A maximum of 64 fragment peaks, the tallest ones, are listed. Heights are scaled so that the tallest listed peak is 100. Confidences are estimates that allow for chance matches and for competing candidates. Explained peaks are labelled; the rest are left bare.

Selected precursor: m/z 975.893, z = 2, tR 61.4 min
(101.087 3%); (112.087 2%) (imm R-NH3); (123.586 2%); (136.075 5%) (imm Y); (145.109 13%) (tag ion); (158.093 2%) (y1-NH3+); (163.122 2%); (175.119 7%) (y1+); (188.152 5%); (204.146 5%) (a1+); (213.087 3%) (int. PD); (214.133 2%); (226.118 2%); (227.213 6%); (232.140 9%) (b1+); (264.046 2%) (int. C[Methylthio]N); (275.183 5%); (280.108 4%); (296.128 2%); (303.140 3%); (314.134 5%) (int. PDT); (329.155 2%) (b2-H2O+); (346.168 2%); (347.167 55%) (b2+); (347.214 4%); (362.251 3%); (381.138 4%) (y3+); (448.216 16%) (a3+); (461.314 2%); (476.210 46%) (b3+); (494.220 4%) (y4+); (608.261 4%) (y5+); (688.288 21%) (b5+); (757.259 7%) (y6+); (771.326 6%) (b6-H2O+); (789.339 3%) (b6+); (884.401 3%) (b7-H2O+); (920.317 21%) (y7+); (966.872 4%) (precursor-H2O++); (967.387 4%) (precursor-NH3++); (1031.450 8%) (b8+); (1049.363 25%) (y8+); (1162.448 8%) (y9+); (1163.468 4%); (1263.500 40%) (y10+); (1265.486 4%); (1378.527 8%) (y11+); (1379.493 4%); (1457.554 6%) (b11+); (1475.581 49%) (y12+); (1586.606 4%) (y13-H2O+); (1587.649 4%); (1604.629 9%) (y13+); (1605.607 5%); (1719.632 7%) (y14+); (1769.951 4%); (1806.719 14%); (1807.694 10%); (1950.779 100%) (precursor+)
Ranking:
1. [iTRAQ4plex]-SDEPDTIEYC[Methylthio]NLGC[Methylthio]R, very high, 99%
Modifications: an iTRAQ 4-plex tag on the N-terminus, methylthio (MMTS) blocking on C10 and methylthio (MMTS) blocking on C14; Elemental formula: C75[13C]3H123N20[15N]O29S4; Monoisotopic mass: 1949.7749 Da; Cleavages seen: 13 of 14; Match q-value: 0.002; Peptide ends: one end was not made by the enzyme

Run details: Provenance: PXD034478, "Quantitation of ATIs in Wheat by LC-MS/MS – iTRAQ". The study's record names Triticum aestivum and Triticum turgidum subsp. durum. Amylase/trypsin inhibitors (ATIs) were silenced in common wheat (Bobwhite, by RNAi) and durum wheat (Svevo, by CRISPR-Cas9 editing), and controls and silenced lines were compared by several LC-MS/MS quantitation approaches. In this iTRAQ dataset each durum or common wheat repetition combined the control cultivar (two channels) and one silenced line (two channels) in a 4-plex, fractionated into 12 high-pH fractions. Sample details: material: wholemeal flour (grain); extract: total extractable protein (50% 1-propanol, Tris-HCl, DTT), tryptic peptides; itraq mix: control cultivar (114, 116) and ATI-silenced line (115, 117). Cleaved with trypsin. For these measurements the instrument was Q Exactive HF.